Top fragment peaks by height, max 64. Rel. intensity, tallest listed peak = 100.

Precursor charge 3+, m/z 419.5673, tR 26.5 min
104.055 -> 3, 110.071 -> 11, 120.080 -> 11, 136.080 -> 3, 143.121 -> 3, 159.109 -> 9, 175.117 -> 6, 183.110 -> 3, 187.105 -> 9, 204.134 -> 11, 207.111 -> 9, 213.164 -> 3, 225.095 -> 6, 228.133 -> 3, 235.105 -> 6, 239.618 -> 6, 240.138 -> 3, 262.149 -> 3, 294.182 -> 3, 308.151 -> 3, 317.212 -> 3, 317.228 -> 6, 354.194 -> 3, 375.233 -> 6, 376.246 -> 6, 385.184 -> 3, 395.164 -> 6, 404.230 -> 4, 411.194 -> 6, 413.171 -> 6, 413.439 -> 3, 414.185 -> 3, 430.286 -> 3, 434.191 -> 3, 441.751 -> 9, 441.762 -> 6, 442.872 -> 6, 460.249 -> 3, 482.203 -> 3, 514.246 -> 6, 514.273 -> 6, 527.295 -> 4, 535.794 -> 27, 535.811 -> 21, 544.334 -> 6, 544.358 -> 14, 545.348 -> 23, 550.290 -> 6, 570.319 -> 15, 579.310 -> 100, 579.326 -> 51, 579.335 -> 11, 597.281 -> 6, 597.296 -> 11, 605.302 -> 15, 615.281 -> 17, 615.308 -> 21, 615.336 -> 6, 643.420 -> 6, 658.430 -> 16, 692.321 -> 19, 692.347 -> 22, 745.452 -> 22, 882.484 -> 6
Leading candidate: VSSTHSLGILSR, strong, 90%
Modified residues: none; Formula: C53H93N17O18; Precursor mass error: -6.7 ppm; Share of listed intensity explained: 43%; Bonds covered: 10 of 11
Annotation: 175.117 y(1); 262.149 y(2); 375.233 y(3); 545.348 y(5); 658.430 y(6); 745.452 y(7); 441.762 y(8)^2; 535.794 y(10)^2; 579.310 y(11)^2; 187.105 b(2); 385.184 b(8)^2; 882.484 b(9); 441.751 b(9)^2; 527.295 y(10)-NH3^2; 570.319 y(11)-H2O^2; 159.109 a(2); 225.095 HS internal; 413.171 SSTH internal; 110.071 imm. H

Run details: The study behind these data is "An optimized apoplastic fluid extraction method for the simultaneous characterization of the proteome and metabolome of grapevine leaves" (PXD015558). Species: Vitis vinifera. Sample details: material: leaf apoplastic fluid; extract: apoplastic proteins, methanol/ammonium acetate precipitated, in-gel trypsin digest. The digest was prepared with trypsin. Spectrometer: TripleTOF 6600.